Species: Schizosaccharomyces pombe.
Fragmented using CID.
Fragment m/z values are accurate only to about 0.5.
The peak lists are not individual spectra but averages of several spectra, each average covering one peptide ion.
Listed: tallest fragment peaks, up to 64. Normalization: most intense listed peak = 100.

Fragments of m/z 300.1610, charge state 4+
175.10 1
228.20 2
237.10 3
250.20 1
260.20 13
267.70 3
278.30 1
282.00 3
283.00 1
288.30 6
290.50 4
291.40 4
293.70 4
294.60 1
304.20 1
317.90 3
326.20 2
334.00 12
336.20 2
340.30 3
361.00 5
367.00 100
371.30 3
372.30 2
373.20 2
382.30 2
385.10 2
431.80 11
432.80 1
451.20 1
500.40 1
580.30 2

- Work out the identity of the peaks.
  260.20: y4^2+, 317.90: y5^2+ +D, 431.80: y7^2+ +VE, 334.00: y8^3+ +H, 367.00: y9^3+ +V, 336.20: b3 +VVH, 340.30: b6^2+ +VED

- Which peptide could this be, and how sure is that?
  VVHVEDSEKR - high, 99%

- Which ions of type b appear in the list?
  b3 and b6.

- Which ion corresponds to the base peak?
  The signal at m/z 367.00 corresponds to y9^3+, namely the last 9 residues (VHVEDSEKR), charge 3+.